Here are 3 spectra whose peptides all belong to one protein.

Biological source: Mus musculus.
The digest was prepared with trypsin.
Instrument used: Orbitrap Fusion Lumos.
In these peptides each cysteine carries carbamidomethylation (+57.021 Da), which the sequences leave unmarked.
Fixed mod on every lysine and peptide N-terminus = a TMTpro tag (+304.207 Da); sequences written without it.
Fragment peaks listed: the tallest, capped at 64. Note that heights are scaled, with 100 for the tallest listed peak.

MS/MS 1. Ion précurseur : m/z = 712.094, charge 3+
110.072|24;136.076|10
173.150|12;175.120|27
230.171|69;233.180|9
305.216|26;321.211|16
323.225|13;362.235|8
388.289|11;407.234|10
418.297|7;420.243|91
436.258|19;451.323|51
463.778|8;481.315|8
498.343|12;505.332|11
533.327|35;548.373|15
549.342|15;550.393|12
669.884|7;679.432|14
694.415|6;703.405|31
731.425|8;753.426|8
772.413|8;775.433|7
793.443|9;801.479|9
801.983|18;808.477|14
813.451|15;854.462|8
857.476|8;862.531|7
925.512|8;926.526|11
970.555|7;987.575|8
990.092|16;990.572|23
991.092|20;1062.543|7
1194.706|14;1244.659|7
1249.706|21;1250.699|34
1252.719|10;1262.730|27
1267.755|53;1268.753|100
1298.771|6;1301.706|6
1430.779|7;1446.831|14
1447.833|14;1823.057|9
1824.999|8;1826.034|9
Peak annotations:
ion	m/z
y1 +K	451.32
y2 +V	550.39
y3 +E	679.43
y4 +E	808.48
y8++	801.48
b1 +D	420.24
b2 +I	533.33
b4 +PT	731.43
a2	505.33
internal YKEE	854.46
immonium Y	136.08
cleaved tag	305.22
y8++ iso1	801.98
Likeliest peptide: DIPTYKEEVK
Match confidence: 99%

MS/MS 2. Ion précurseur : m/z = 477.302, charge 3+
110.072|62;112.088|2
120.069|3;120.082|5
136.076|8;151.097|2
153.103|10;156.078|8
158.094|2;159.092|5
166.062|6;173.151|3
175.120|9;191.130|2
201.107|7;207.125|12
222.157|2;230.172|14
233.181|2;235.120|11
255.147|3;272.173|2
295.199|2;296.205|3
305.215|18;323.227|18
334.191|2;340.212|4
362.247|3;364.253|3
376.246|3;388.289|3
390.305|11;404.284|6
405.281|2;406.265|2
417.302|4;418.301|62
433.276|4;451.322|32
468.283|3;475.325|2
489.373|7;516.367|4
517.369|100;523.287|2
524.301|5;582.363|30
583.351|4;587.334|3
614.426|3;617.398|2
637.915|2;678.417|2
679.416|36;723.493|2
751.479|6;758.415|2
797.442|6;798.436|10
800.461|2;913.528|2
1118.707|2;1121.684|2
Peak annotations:
ion	m/z
y1 +K	451.32
y2 +M	582.36
y3 +P	679.42
y3++	340.21
y5 +PH	913.53
b1 +L	418.30
b2 +V	517.37
b3 +P	614.43
b4 +H	751.48
b4++	376.25
a1	390.31
a2	489.37
internal PH-CO	207.13
internal PH	235.12
internal VPH	334.19
immonium H	110.07
cleaved tag	305.22
Likeliest peptide: LVPHPMK
Match confidence: 99%

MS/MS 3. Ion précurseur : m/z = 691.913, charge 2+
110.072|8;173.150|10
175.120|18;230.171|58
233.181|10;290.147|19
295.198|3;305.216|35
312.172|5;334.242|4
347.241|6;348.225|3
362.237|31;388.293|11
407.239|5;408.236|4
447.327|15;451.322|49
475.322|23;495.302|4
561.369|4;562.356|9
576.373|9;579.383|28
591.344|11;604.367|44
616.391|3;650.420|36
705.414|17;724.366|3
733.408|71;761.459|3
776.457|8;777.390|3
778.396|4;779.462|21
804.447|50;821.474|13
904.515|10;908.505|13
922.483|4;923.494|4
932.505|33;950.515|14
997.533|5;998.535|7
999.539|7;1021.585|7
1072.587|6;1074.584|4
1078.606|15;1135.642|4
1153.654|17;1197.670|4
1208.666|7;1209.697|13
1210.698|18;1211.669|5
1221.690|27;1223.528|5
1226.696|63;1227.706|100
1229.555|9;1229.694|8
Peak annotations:
ion	m/z
y1 +K	451.32
y2 +Q	579.38
y3 +A	650.42
y4 +E	779.46
y5 +E	908.51
y6 +L	1021.59
b1 +G	362.24
b2 +L	475.32
b3 +E	604.37
b4 +E	733.41
b5 +A	804.45
b6 +Q	932.51
y2-H2O	561.37
y2-NH3	562.36
y4-H2O	761.46
a1	334.24
a2	447.33
a3	576.37
a4	705.41
a5	776.46
a6	904.52
cleaved tag	305.22
Likeliest peptide: GLEEAQK
Match confidence: 99%

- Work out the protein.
  Plexin-C1 (Plxnc1, Q9QZC2).